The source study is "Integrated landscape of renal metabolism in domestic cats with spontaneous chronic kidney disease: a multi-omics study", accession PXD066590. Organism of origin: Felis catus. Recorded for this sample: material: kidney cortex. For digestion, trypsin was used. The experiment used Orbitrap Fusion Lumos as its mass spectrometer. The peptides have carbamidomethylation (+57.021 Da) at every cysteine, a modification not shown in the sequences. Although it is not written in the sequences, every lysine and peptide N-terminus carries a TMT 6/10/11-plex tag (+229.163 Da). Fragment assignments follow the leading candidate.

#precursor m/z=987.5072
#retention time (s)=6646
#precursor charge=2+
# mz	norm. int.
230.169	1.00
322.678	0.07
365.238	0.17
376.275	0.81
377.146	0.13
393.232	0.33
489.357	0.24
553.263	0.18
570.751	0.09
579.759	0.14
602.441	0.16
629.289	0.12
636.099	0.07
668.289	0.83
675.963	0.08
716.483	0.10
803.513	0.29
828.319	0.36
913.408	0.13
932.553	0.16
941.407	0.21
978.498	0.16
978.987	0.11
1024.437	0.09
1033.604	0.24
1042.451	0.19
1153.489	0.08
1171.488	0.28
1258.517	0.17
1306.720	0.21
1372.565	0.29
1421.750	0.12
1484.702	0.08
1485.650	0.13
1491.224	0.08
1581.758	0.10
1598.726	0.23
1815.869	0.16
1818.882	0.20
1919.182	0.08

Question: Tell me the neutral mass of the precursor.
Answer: The neutral mass is 1973.000 Da, from (m/z − 1.00728) × 2.

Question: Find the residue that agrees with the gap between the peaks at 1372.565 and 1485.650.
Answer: The gap equals 113.085 and corresponds to leucine or isoleucine (L/I), which has a residue mass of 113.084.

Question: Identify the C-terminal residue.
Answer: Lysine (K)

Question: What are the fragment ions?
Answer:
m/z 376.275: y1 +K
m/z 489.357: y2 +I
m/z 602.441: y3 +L
m/z 716.483: y4 +N
m/z 803.513: y5 +S
m/z 932.553: y6 +E
m/z 1033.604: y7 +T
m/z 1306.720: y9 +CL
m/z 1421.750: y10 +D
m/z 393.232: b1 +Y
m/z 553.263: b2 +C
m/z 668.289: b3 +D
m/z 828.319: b4 +C
m/z 941.407: b5 +L
m/z 1042.451: b6 +T
m/z 1171.488: b7 +E
m/z 1258.517: b8 +S
m/z 1372.565: b9 +N
m/z 1485.650: b10 +L
m/z 1598.726: b11 +I
m/z 1024.437: b6-H2O
m/z 1153.489: b7-H2O
m/z 365.238: a1
m/z 913.408: a5
m/z 978.498: precursor-H2O^2
m/z 978.987: precursor-NH3^2
m/z 230.169: cleaved tag

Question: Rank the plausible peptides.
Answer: YCDCLTESNLIK
Confidence: 99%
Other contenders: none

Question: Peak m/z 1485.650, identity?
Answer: Ion: b10. m/z: 1485.650. Corresponds to the first 10 residues (YCDCLTESNL), charge 1+.

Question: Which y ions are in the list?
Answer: y1, y2, y3, y4, y5, y6, y7, y9 and y10.